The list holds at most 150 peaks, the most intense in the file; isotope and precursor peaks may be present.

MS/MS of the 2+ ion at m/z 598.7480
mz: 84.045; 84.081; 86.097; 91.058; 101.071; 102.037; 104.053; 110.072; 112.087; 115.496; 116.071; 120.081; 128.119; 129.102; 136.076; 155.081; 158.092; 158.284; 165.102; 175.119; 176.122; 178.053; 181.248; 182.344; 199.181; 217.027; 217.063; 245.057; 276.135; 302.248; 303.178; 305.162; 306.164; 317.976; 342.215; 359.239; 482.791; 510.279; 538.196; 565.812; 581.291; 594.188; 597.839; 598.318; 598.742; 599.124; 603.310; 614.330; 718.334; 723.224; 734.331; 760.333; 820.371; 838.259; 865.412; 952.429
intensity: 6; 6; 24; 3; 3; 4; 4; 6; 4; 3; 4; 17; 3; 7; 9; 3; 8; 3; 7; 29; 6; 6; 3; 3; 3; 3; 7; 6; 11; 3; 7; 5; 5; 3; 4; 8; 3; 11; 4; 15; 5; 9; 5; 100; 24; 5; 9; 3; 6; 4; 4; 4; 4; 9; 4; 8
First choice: M[Oxidation]D[Dehydrated]SFDEDLAR 0.90
Mass error: -0.1 ppm | Share of listed intensity explained: 37% | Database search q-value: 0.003 | Order taken from the database: M1-D2, L8-A9
Matched peaks:
175.119  y1
86.097  imm L/I
120.081  imm F
603.310  y5
594.188  b5
838.259  b7
952.429  y8
359.239  y3
158.092  y1-17
217.063  a2
84.045  imm E-18
718.334  y6
245.057  b2
176.122  y1 13C
104.053  imm M
865.412  y7
723.224  b6
342.215  y3-17
112.087  imm R-17

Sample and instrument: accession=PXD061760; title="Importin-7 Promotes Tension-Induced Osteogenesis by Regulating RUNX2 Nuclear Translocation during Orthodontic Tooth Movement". The sample is from Rattus norvegicus. Sample conditions: material: bone marrow mesenchymal stem cells (lysate); pull-down: anti-IPO7 antibody; extract: immunoprecipitate. Digestion enzyme: trypsin. Acquisition instrument: Q Exactive. Multiply charged fragments may be listed at their singly charged m/z, since the data were charge-deconvoluted.